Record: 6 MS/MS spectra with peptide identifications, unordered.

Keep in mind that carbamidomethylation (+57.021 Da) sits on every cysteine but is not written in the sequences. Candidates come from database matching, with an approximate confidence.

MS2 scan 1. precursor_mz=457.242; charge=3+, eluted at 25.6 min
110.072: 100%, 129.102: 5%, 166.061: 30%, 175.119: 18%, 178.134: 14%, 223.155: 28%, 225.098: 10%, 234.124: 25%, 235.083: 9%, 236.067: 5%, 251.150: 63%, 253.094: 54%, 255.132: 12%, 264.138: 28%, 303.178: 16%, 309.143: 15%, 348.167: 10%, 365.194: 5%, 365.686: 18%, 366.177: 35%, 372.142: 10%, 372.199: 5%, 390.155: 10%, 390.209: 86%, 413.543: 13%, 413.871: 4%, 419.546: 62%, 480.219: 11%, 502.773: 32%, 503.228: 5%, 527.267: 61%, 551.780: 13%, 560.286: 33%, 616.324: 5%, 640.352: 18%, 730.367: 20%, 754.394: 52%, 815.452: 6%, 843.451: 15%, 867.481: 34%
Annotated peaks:
immonium H 110.072
y4 390.209
b2 251.150
y11^3 419.546
y5 527.267
int HD 253.094
y7 754.394
b3 366.177
y8 867.481
y10^2 560.286
y9^2 502.773
y5^2 264.138
a2 223.155
b6 730.367
b6^2 365.686
y1 175.119
y6 640.352
y3 303.178
b7 843.451
y5-H2O^2 255.132
int DHLN 480.219
int HS 225.098
b3-H2O 348.167
int HDH 390.155
a7 815.452
y4-H2O 372.199
int HLN 365.194
b5 616.324
Proposed peptides: {"LHDHLNLHSGAR": "almost certain"}
Elemental formula: C58H92N22O17 | Bond coverage: 10 of 11 | Organism: Homo sapiens | Order not shown by the fragments: G10-A11

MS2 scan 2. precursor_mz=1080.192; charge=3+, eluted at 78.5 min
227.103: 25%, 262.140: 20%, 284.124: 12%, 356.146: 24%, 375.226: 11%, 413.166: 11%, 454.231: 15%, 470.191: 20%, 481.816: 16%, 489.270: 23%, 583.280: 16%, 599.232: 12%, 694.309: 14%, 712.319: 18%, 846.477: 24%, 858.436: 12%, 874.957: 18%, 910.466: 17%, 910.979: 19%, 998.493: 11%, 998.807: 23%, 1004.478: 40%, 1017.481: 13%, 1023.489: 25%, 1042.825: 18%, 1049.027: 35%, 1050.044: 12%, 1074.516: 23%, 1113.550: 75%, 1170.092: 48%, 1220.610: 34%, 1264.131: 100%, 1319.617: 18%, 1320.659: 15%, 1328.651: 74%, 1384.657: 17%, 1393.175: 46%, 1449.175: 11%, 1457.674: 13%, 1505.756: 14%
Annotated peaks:
y22^2 1264.131
y19^2 1113.550
y23^2 1328.651
y20^2 1170.092
y24^2 1393.175
y26^3 1004.478
y18^2 1049.027
y21^2 1220.610
int PE 227.103
y27^3 1023.489
int PEE 356.146
y7 846.477
y4 489.270
p-NH3^3 1074.516
y2 262.140
y15^2 874.957
b7 712.319
y24-NH3^2 1384.657
y16^2 910.466
b6 583.280
b5 454.231
b7-H2O 694.309
y13 1505.756
int GPE 284.124
y25-NH3^2 1449.175
y3 375.226
int GPEE 413.166
Proposed peptides: {"LGGPEEESTIENYASRPEAFNTPFLNIDK": "almost certain"}
Elemental formula: C143H216N36O50 | Bond coverage: 16 of 28 | Organism: Homo sapiens | Order not shown by the fragments: L1-G2, P4-E5, N12-Y13, S15-R16, P17-T22, P23-L25, D28-K29

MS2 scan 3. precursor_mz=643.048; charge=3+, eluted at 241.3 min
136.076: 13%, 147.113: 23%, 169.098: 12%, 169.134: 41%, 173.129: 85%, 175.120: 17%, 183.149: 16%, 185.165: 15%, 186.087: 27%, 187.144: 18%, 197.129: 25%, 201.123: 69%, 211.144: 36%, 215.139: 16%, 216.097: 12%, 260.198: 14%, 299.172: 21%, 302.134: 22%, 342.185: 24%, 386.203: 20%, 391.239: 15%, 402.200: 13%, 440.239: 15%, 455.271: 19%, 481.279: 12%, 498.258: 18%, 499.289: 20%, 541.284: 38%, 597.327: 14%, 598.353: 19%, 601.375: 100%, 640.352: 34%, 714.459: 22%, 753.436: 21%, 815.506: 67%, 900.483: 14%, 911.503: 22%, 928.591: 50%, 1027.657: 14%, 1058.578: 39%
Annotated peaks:
y5 601.375
a2 173.129
b2 201.123
y7 815.506
y8 928.591
int LP 211.144
int GQ 186.087
int LT-H2O 197.129
int PLM 342.185
y1 147.113
y6 714.459
int LGQ 299.172
b4 386.203
b5 499.289
b6 598.353
int LPLM 455.271
int LT-CO 187.144
int LP-CO 183.149
int LT 215.139
y3 391.239
y2 260.198
b9 900.483
y9 1027.657
int VSSQ 402.200
b5-H2O 481.279
int SQ 216.097
Proposed peptides: {"SLGQIVSSQVLTLPLMLK": "almost certain"}
Elemental formula: C87H155N21O25S | Bond coverage: 12 of 17 | Organism: Homo sapiens | Order not shown by the fragments: S1-L2, G3-Q4, S7-Q9, P14-L15

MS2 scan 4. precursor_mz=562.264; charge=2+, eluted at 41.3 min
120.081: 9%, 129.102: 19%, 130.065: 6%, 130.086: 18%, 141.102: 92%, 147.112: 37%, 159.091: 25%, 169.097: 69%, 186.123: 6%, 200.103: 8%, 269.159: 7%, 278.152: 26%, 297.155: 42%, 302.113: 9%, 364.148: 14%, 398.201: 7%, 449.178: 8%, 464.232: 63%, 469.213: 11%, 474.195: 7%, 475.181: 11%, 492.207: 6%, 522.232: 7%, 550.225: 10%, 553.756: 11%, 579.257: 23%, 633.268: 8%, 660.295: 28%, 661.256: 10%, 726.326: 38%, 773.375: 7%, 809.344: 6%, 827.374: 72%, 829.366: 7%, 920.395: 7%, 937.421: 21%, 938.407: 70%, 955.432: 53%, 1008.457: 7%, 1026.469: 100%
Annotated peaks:
y8 1026.469
a2 141.102
y6 827.374
y7-NH3 938.407
b2 169.097
y3 464.232
y7 955.432
b3 297.155
y5 726.326
y1 147.112
b6 660.295
y2 278.152
immonium W 159.091
y4 579.257
y7-H2O 937.421
y1-H2O 129.102
y1-NH3 130.086
int TFD 364.148
p-NH3^2 553.756
y7-H2O^2 469.213
int TFDW 550.225
int DW 302.113
immonium F 120.081
int AQ 200.103
int FDW 449.178
a3 269.159
y8-H2O 1008.457
b4 398.201
int QTFD 492.207
Proposed peptides: {"PAQTFDWMK": "almost certain"}
Elemental formula: C52H74N12O14S | Bond coverage: 8 of 8 | Organism: Homo sapiens | Order not shown by the fragments: none

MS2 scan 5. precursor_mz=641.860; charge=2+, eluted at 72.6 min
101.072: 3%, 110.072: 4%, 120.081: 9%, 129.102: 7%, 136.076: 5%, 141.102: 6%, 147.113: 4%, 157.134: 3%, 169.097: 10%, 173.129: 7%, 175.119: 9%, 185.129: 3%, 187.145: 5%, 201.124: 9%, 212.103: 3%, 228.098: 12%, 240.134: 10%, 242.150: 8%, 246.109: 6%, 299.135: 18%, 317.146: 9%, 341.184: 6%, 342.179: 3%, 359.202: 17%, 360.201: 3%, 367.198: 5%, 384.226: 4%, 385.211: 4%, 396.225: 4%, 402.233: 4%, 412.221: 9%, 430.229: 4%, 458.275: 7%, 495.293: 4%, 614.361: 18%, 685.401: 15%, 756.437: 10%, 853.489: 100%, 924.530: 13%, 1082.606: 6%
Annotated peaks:
y9 853.489
y6 614.361
y3 359.202
y7 685.401
b11 924.530
int SGT-H2O 228.098
b3-H2O 240.134
int AP 169.097
y8 756.437
y1 175.119
int SGTA 317.146
b5-H2O 412.221
b2 201.124
y4 458.275
a2 173.129
b4-H2O 341.184
int SGT 246.109
y12 1082.606
int AP-CO 141.102
b5 430.229
a5 402.233
int PAAGV 396.225
int PAAGVV 495.293
y3-NH3 342.179
Proposed peptides: {"LSGTAPAAGVVPSR": "almost certain"}
Elemental formula: C55H95N17O18 | Bond coverage: 8 of 13 | Organism: Homo sapiens | Order not shown by the fragments: L1-S2, G3-A5, G9-V10, P12-S13

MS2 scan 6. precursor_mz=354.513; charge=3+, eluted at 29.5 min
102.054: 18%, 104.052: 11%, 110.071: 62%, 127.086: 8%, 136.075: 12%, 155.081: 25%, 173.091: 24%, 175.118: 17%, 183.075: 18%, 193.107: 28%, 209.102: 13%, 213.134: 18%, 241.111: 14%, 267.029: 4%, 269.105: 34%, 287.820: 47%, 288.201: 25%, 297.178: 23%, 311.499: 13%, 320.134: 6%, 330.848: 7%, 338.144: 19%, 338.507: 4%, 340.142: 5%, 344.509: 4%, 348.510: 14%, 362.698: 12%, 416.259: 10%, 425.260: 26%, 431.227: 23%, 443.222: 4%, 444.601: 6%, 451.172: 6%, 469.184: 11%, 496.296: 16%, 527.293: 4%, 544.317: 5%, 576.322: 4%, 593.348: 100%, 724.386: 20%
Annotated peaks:
y5 593.348
immonium H 110.071
y7^3 287.820
int HM 269.105
y3 425.260
y2 288.201
a2 173.091
y5^2 297.178
y7^2 431.227
y6 724.386
b3 338.144
y3^2 213.134
a1 102.054
b2-H2O 183.075
y1 175.118
y4 496.296
int HM-CO 241.111
p-H2O^3 348.510
int AH 209.102
y8^3 311.499
y6^2 362.698
b4 469.184
immonium M 104.052
b3-H2O 320.134
b4-H2O 451.172
int AHM 340.142
y5-NH3 576.322
Proposed peptides: {"[+42.0106]-SAHMPAHLR": "almost certain"}
Elemental formula: C45H72N16O12S | Bond coverage: 8 of 8 | Organism: Homo sapiens | Order not shown by the fragments: none

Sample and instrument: The sample derives from Homo sapiens. The spectra were recorded with HCD fragmentation.